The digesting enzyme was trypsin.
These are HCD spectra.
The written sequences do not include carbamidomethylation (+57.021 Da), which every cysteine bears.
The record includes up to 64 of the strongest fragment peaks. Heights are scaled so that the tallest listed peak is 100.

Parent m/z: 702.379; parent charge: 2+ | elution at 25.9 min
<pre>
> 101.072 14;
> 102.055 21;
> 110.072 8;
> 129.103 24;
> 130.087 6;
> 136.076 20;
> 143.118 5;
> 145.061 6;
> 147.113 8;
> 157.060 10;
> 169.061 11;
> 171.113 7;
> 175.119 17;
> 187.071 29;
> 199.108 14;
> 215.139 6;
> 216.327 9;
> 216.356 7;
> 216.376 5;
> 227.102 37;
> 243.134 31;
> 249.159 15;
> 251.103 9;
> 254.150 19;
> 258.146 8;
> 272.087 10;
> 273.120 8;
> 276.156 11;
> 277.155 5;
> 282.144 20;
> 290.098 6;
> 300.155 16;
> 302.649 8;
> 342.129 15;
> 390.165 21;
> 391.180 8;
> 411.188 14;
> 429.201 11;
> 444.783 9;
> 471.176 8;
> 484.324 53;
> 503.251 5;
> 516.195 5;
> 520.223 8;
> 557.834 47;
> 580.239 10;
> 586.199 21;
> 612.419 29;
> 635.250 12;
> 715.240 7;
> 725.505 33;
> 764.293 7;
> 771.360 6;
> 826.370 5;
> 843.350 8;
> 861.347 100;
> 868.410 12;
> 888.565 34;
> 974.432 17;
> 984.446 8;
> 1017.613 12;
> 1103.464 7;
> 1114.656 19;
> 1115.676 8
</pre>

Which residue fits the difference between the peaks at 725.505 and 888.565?
That is a gap of 163.060, so it matches tyrosine (Y) (residue mass 163.063).

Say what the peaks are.
175.119 y1 +R, 484.324 y4 +PVI, 612.419 y5 +K, 725.505 y6 +L, 888.565 y7 +Y, 444.783 y7(2+), 1017.613 y8 +E, 1114.656 y9 +P, 557.834 y9(2+), 290.098 b3 +SSD, 516.195 b5 +PE, 157.060 b2-H2O, 272.087 b3-H2O, 342.129 int. DPE, 390.165 int. PEY, 503.251 int. PEYL, 102.055 imm(E), 136.076 imm(Y)

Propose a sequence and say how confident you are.
SSDPEYLKPVIR
Confidence: 99%
Competing matches: none
Probably mixed in: EGLELPEDEDEK (2+), giving 147.113 y1, 187.071 b2, 276.156 y2, 300.155 b3, 391.180 y3, 429.201 b4, 520.223 y4, 635.250 y5, 764.293 y6, 861.347 y7, 974.432 y8